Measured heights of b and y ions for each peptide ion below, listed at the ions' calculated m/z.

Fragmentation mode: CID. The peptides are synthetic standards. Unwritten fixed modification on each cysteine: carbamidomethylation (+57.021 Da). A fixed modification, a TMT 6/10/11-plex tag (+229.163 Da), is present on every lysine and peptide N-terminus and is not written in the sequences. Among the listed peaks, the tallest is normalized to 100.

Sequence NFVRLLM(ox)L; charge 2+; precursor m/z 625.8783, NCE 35
279.14 10 y2
344.21 16 b1
373.73 23 b4 2+
392.22 6 y3
430.27 13 b5 2+
486.81 45 b6 2+
491.28 19 b2
560.33 100 b7 2+
590.35 16 b3
661.41 6 y5
746.45 6 b4
760.47 13 y6
859.54 6 b5
907.54 19 y7
972.62 10 b6

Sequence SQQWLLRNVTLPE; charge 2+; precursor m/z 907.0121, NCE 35
317.20 1 b1
358.20 1 y3
445.26 2 b2
571.34 5 b7 2+
573.32 6 b3
628.36 8 b8 2+
672.36 2 y6
677.89 10 b9 2+
684.89 2 y11 2+
728.42 62 b10 2+
748.91 6 y12 2+
759.40 8 b4
784.96 100 b11 2+
828.46 6 y7
833.49 13 b12 2+
872.48 8 b5
941.54 3 y8
985.57 5 b6
1054.63 5 y9
1141.67 2 b7
1240.70 3 y10
1255.71 1 b8
1354.78 6 b9
1368.76 2 y11
1455.83 6 b10
1496.82 2 y12
1568.91 13 b11

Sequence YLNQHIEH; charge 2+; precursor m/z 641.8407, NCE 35
268.13 2 y4 2+
285.12 9 y2
393.23 2 b1
398.20 7 y3
443.24 32 b5 2+
499.78 26 b6 2+
506.32 2 b2
535.26 4 y4
564.31 100 b7 2+
620.36 10 b3
748.42 12 b4
777.36 1 y6
885.48 19 b5
890.45 2 y7
998.56 41 b6
1127.60 32 b7

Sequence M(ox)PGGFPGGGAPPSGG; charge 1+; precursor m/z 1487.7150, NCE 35
414.20 3 y5
485.24 1 y6
531.28 1 b3
588.30 2 b4
599.28 2 y8
735.37 32 b5
753.35 41 y10
889.44 3 b7
900.42 4 y11
946.47 5 b8
957.44 3 y12
1003.49 10 b9
1074.52 84 b10
1111.52 100 y14
1171.58 3 b11
1355.66 7 b13
1412.68 5 b14

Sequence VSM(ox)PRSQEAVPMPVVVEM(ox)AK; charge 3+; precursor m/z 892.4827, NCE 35
376.28 33 y1
447.31 17 y2
559.33 33 y8 2+
594.35 17 y3
616.32 33 b9 2+
665.85 67 b10 2+
673.37 33 y10 2+
714.38 33 b11 2+
723.39 50 y4
758.43 33 y12 2+
779.90 50 b12 2+
822.46 50 y5
828.43 50 b13 2+
877.96 100 b14 2+
921.53 17 y6
927.49 67 b15 2+
977.03 50 b16 2+
1041.55 33 b17 2+
1117.65 50 y8
1150.59 17 b19 2+
1330.70 67 b10
1345.74 33 y10

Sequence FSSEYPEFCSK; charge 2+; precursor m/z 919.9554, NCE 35
376.28 8 y1
377.24 13 b1
463.31 10 y2
464.27 12 b2
498.75 1 y6 2+
551.30 9 b3
623.34 16 y3
680.35 66 b4
770.41 28 y4
843.41 74 b5
899.45 5 y5
940.46 2 b6
996.50 100 y6
1069.50 16 b7
1159.57 40 y7
1216.57 9 b8
1288.61 7 y8
1375.64 11 y9
1376.60 13 b9
1462.67 19 y10
1463.64 20 b10

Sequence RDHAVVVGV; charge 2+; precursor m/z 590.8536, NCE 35
274.18 2 y3
355.20 8 b4 2+
373.24 1 y4
386.27 2 b1
404.73 33 b5 2+
454.27 69 b6 2+
472.31 1 y5
501.30 21 b2
503.80 100 b7 2+
532.31 35 b8 2+
543.35 1 y6
638.36 2 b3
680.41 17 y7
709.39 2 b4
808.46 6 b5
907.53 8 b6
1006.60 2 b7

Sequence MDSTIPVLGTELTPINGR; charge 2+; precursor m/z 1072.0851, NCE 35
361.21 2 b1
476.24 23 b2
556.32 9 y5
563.27 7 b3
657.37 4 y6
664.32 33 b4
770.45 9 y7
777.40 43 b5
874.45 3 b6
891.98 1 y17 2+
899.49 4 y8
973.52 11 b7
1000.54 4 y9
1057.56 10 y10
1086.61 5 b8
1143.63 2 b9
1170.65 11 y11
1244.68 1 b10
1269.72 3 y12
1366.77 100 y13
1373.72 5 b11
1479.85 6 y14
1486.80 4 b12
1580.90 3 y15
1587.85 5 b13
1667.93 15 y16
1782.96 3 y17
1969.05 1 b17

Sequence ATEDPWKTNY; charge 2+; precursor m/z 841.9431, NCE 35
301.21 4 b1
402.26 2 b2
519.28 1 y6 2+
531.30 8 b3
641.32 3 y8 2+
643.86 13 b7 2+
646.32 100 b4
694.38 8 b8 2+
743.38 2 b5
751.41 30 b9 2+
754.43 4 y4
929.46 2 b6
940.51 1 y5
1037.56 98 y6
1152.59 7 y7
1281.63 2 y8
1382.68 4 y9

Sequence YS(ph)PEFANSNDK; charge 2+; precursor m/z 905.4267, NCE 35
376.28 30 y1
393.23 8 b1
491.30 3 y2
560.23 14 b2
605.35 3 y3
657.28 2 b3
692.38 6 y4
786.33 11 b4
806.42 14 y5
877.46 28 y6
933.40 7 b5
1004.43 8 b6
1024.53 15 y7
1118.48 3 b7
1153.57 2 y8
1205.51 1 b8
1250.62 100 y9
1319.55 6 b9
1417.62 3 y10
1434.58 15 b10

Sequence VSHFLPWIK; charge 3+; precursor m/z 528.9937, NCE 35
277.17 1 b3 2+
350.70 19 b4 2+
376.28 7 y1
386.75 100 y4 2+
407.24 35 b5 2+
443.29 6 y5 2+
455.77 5 b6 2+
489.36 9 y2
548.81 5 b7 2+
553.33 2 b3
605.35 6 b8 2+
675.44 3 y3
700.40 4 b4
772.49 20 y4
813.48 34 b5

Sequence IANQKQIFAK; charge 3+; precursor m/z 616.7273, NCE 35
188.64 2 y1 2+
343.25 26 b1
376.28 27 y1
414.29 15 b2
447.31 32 y2
507.33 37 b5 2+
528.33 10 b3
571.36 100 b6 2+
594.38 79 y3
596.89 14 y6 2+
627.90 72 b7 2+
656.39 9 b4
660.92 16 y7 2+
701.43 33 b8 2+
707.47 35 y4
717.95 37 y8 2+
736.95 18 b9 2+
753.46 67 y9 2+
835.52 17 y5
1013.65 2 b5
1141.71 2 b6
1254.79 3 b7
1401.86 1 b8
1472.90 1 b9

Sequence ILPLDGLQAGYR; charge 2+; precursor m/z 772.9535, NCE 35
343.25 63 b1
395.20 2 y3
456.34 75 b2
466.24 3 y4
545.29 3 y10 2+
553.39 2 b3
594.30 4 y5
601.83 5 y11 2+
666.48 7 b4
764.40 97 y7
781.50 72 b5
838.52 5 b6
879.43 6 y8
951.61 6 b7
992.52 3 y9
1079.67 7 b8
1089.57 100 y10
1150.70 4 b9
1202.65 42 y11
1207.72 2 b10
1370.79 4 b11

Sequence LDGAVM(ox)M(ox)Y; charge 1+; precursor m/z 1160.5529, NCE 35
343.25 5 b1
458.28 100 b2
476.15 8 y3
515.30 14 b3
575.22 4 y4
586.34 49 b4
685.41 96 b5
703.28 4 y6
818.31 11 y7
832.44 51 b6
979.48 72 b7